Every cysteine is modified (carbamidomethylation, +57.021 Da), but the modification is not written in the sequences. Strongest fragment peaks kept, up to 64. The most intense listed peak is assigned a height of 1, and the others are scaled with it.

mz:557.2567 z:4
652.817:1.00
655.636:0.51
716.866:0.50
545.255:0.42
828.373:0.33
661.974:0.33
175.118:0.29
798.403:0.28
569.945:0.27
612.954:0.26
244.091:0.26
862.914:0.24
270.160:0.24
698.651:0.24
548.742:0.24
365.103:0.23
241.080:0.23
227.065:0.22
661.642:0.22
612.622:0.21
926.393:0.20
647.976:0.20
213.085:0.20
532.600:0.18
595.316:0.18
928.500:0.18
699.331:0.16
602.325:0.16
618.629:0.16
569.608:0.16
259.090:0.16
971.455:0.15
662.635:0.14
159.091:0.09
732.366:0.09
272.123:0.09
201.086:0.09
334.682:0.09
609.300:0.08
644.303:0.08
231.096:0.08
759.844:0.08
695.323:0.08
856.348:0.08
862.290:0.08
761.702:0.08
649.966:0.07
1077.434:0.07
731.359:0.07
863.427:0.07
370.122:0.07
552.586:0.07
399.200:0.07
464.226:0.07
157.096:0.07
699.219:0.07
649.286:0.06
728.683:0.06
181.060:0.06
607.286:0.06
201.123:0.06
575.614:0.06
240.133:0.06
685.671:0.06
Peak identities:
y1: 175.118
y4^2+: 270.160
y5^2+: 334.682
y6^2+: 399.200
y8^2+: 545.255
y9^2+: 609.300
y10^2+: 652.817
y11^2+: 716.866
y12^2+: 798.403
y12^3+: 532.600
y13^2+: 862.914
y13^3+: 575.614
y14^3+: 618.629
y14^4+: 464.226
y15^3+: 661.642
b2: 244.091
y10-NH3^2+: 644.303
b2-NH3: 227.065
y15^3+ 13C: 661.974
Ranking:
#1 DQEEEYKSKYEEEAHRR 0.99
PTMs: none
Formula: C93H140N28O36
Precursor error: -0.4 ppm
Explained intensity: 43%
Bond coverage: 12 of 16
From protein: Keratin, type II cytoskeletal 78 (KRT78, Q8N1N4)
Protein positions: 192-208
Species: Homo sapiens
Observed mass: 2224.998 Da

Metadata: Taxon: Homo sapiens. Proteins were digested with trypsin. The fragments were produced by HCD.